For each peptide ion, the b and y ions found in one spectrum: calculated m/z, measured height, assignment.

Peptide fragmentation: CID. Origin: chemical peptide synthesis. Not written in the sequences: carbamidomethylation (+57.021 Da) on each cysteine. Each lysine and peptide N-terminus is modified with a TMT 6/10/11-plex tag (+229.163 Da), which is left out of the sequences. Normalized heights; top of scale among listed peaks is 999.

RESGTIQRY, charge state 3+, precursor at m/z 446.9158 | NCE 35
193.639:125 = b(1)^2
258.161:250 = b(2)^2
301.677:125 = b(3)^2
380.711:250 = b(5)^2
437.253:875 = b(6)^2
466.241:500 = y(3)
501.283:999 = b(7)^2
579.325:500 = y(4)
680.373:125 = y(5)

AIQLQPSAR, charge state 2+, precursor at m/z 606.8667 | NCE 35
175.119:40 = y(1)
246.156:20 = y(2)
301.207:320 = b(1)
333.188:10 = y(3)
414.291:310 = b(2)
430.241:330 = y(4)
542.350:400 = b(3)
558.299:140 = y(5)
655.434:280 = b(4)
671.383:200 = y(6)
783.493:999 = b(5)
799.442:370 = y(7)
912.526:390 = y(8)
967.577:60 = b(7)
1038.615:140 = b(8)

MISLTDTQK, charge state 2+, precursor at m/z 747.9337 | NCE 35
360.708:30 = y(4)^2
361.211:340 = b(1)
376.276:180 = y(1)
474.295:310 = b(2)
504.334:80 = y(2)
561.327:260 = b(3)
605.382:999 = y(3)
674.411:180 = b(4)
720.409:180 = y(4)
775.459:120 = b(5)
821.457:330 = y(5)
890.485:989 = b(6)
934.541:180 = y(6)
991.533:80 = b(7)
1021.573:609 = y(7)
1119.592:110 = b(8)
1134.657:390 = y(8)

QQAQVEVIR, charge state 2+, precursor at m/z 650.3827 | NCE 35
288.203:50 = y(2)
358.229:330 = b(1)
387.271:420 = y(3)
486.287:300 = b(2)
516.314:90 = y(4)
557.324:220 = b(3)
615.382:100 = y(5)
685.383:500 = b(4)
743.441:140 = y(6)
784.451:300 = b(5)
814.478:370 = y(7)
913.494:999 = b(6)
942.537:599 = y(8)
1012.562:619 = b(7)
1125.646:470 = b(8)

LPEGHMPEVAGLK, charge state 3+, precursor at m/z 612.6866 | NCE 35
343.254:60 = b(1)
358.747:20 = y(5)^2
376.276:300 = y(1)
382.219:999 = b(5)^2
447.739:509 = b(6)^2
471.795:819 = y(7)^2
489.360:150 = y(2)
496.265:30 = b(7)^2
537.315:190 = y(8)^2
546.381:699 = y(3)
560.787:310 = b(8)^2
569.350:170 = b(3)
617.418:400 = y(4)
626.371:190 = b(4)
634.355:140 = y(10)^2
645.839:649 = b(10)^2
674.350:290 = b(11)^2
716.487:270 = y(5)
730.892:190 = b(12)^2
747.403:70 = y(12)^2
763.430:280 = b(5)
845.529:50 = y(6)
894.471:769 = b(6)
942.582:659 = y(7)
1073.623:30 = y(8)

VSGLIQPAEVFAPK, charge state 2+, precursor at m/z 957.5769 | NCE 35
329.239:50 = b(1)
376.276:100 = y(1)
416.271:40 = b(2)
473.328:919 = y(2)
544.366:190 = y(3)
586.376:340 = b(4)
691.434:210 = y(4)
699.460:450 = b(5)
790.502:160 = y(5)
827.519:999 = b(6)
919.545:50 = y(6)
924.572:30 = b(7)
990.582:30 = y(7)
995.609:50 = b(8)
1087.635:829 = y(8)
1124.651:190 = b(9)
1215.693:220 = y(9)
1223.720:190 = b(10)
1328.778:140 = y(10)
1370.788:250 = b(11)
1441.862:579 = y(11)
1498.883:40 = y(12)
1585.915:120 = y(13)

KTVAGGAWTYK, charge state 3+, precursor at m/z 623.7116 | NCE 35
294.218:50 = b(1)^2
344.742:180 = b(2)^2
376.276:310 = y(1)
394.276:340 = b(3)^2
413.737:10 = y(4)^2
429.794:300 = b(4)^2
458.305:200 = b(5)^2
486.816:400 = b(6)^2
522.334:999 = b(7)^2
539.339:569 = y(2)
587.428:40 = b(1)
591.329:40 = y(9)^2
615.374:390 = b(8)^2
640.387:679 = y(3)
641.853:200 = y(10)^2
665.898:559 = b(9)^2
688.476:20 = b(2)
747.429:80 = b(10)^2
787.544:40 = b(3)
826.466:390 = y(4)
858.581:609 = b(4)
897.503:70 = y(5)
915.603:40 = b(5)
954.525:60 = y(6)
972.624:40 = b(6)
1011.546:130 = y(7)
1043.661:170 = b(7)
1082.583:170 = y(8)
1181.652:20 = y(9)
1229.741:20 = b(8)
1282.699:20 = y(10)
1330.788:10 = b(9)